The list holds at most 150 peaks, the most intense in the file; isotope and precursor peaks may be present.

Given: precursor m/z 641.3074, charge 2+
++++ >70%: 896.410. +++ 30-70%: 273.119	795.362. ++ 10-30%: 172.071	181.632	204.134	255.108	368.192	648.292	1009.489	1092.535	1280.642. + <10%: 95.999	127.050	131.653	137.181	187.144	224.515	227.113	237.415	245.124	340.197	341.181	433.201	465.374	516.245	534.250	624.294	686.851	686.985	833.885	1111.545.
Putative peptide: GNTLTFNTNDGK - 0.99
PTMs: none
Bond coverage: 8 of 11
From protein: Outer membrane protein beta-barrel domain-containing protein (TDE_2508, Q73JV3)
Residues: 381-392
Observed mass: 1280.600 Da
Peak assignments: 172.07: b2; 204.13: y2; 245.12: a3; 255.11: b3-H2O; 273.12: b3; 368.19: b4-H2O; 433.20: y4; 516.25: y5-H2O; 534.25: y5; 648.29: y6; 795.36: y7; 896.41: y8; 1009.49: y9; 1092.54: y10-H2O

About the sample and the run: The enzyme used for digestion was trypsin. Data were collected on LTQ Orbitrap. Peaks come from MaxQuant's processed lists, in which most multiply charged fragments are given as 1+.